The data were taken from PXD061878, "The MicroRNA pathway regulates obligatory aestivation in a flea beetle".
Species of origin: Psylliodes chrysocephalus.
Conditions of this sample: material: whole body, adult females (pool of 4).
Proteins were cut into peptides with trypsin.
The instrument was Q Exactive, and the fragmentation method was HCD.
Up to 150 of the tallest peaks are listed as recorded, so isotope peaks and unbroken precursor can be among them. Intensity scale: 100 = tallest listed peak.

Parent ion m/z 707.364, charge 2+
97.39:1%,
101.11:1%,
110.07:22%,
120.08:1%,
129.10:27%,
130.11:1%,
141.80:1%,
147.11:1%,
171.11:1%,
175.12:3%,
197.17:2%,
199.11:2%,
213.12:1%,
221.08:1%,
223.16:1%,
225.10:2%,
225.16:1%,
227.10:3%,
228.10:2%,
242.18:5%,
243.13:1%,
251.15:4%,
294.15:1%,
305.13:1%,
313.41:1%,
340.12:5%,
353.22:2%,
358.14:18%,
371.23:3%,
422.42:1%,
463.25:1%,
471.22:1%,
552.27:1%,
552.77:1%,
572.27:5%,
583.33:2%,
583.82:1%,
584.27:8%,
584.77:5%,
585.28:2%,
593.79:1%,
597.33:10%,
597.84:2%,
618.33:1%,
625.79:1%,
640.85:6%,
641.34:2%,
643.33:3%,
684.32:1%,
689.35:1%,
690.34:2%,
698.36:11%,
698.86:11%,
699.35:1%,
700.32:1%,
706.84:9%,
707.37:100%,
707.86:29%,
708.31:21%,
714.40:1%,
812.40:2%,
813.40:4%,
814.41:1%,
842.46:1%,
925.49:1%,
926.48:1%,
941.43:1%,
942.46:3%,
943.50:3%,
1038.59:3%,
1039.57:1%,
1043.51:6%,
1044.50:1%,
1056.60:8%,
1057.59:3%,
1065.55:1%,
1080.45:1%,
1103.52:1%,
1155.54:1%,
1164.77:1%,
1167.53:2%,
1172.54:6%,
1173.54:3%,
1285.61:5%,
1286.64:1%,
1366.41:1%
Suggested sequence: KLETELQTLHSD
Confidence: near certain, 99%
PTMs: none | Formula: C60H100N16O23 | Theoretical neutral mass: 1412.7147 Da | Explained intensity: 70% | Backbone bonds with an ion: 11 of 11 | Measured neutral mass: 1412.713 Da | Specificity: one end was not made by the enzyme | Order not shown by the fragments: none
Annotated peaks: 101.11 a1 | 110.07 Imm-H | 221.08 y2 | 223.16 int LH-CO | 225.10 int HS | 225.16 b2-NH3 | 242.18 b2 | 243.13 int LE | 251.15 int LH | 340.12 y3-H2O | 353.22 b3-H2O | 358.14 y3 | 371.23 b3 | 463.25 b8-H2O++ | 471.22 y4 | 572.27 y5 | 597.33 b10++ | 640.85 b11++ | 641.34 b11++ isotope | 643.33 y11++ | 698.36 precursor-H2O++ | 698.86 precursor-H2O++ isotope | 699.35 precursor-H2O++ 2nd isotope | 700.32 y6 | 707.37 precursor++ | 707.86 precursor++ isotope | 714.40 b6 | 813.40 y7 | 814.41 y7 isotope | 842.46 b7 | 925.49 b8-H2O | 926.48 b8-NH3 | 942.46 y8 | 943.50 b8 | 1038.59 b9-H2O | 1039.57 b9-NH3 | 1043.51 y9 | 1056.60 b9 | 1155.54 y10-NH3 | 1172.54 y10 | 1173.54 y10 isotope | 1285.61 y11